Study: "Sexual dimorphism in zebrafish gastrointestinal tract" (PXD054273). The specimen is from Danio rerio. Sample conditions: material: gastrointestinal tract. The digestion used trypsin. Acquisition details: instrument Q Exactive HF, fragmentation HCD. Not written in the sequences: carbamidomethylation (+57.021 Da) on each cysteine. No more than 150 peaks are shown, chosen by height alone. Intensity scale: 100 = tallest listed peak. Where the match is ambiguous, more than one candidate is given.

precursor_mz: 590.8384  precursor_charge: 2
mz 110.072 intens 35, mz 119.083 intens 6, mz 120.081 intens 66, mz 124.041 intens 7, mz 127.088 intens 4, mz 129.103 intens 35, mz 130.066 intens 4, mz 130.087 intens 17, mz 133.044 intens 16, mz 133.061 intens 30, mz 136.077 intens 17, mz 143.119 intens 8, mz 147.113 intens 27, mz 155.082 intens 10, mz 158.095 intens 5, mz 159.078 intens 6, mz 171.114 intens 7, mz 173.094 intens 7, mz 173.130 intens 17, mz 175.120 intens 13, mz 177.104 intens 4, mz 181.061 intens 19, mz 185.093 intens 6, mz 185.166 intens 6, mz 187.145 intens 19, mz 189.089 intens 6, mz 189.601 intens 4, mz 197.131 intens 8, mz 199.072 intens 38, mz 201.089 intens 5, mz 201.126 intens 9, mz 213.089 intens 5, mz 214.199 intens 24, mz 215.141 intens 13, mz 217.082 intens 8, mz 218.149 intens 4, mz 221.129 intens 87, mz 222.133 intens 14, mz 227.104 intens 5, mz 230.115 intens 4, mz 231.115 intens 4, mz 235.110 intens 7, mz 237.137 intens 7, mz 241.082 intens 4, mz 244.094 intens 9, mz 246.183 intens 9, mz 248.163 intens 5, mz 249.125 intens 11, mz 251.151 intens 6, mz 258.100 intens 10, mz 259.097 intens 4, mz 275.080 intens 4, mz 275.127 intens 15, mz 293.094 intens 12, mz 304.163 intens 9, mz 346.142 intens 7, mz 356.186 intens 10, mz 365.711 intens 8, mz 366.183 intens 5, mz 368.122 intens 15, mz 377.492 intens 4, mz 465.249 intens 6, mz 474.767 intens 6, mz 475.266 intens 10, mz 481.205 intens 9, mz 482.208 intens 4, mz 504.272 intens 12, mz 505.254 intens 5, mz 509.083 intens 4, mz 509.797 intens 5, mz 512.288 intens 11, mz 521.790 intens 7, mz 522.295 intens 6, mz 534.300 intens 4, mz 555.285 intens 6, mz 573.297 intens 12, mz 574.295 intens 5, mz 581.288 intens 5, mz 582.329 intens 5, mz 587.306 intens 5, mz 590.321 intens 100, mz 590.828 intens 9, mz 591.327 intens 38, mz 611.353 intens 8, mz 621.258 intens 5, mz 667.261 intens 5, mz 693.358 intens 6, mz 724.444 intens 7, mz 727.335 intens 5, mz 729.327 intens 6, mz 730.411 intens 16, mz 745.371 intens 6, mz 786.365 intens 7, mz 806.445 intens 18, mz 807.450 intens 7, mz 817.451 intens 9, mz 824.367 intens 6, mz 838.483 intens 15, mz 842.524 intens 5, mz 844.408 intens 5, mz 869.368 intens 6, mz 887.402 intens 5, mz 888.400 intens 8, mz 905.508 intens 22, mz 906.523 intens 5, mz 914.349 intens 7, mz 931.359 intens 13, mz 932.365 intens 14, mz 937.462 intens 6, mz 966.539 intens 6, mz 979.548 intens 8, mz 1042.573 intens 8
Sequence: LTQNLVDHIK [almost certain]
Elemental formula: C52H89N15O16; Theoretical neutral mass: 1179.6612 Da; Precursor error: +0.9 ppm; Matched intensity: 17%; Backbone bonds with an ion: 7 of 9; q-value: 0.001; Protein match: Myxovirus (Influenza virus) resistance G isoform X1 (mxg, A0A8M3APM4); Precursor neutral mass: 1179.662 Da
Marked peaks: Imm-H 110.072 | y1-H2O 129.103 | y1-NH3 130.087 | y1 147.113 | a2 187.145 | b2-H2O 197.131 | b2 215.141 | y8-H2O++ 474.767 | y8-NH3++ 475.266 | y4 512.288 | y9++ 534.300 | parent-NH3++ 582.329 | y5 611.353 | y6 724.444 | y7 838.483 | y8 966.539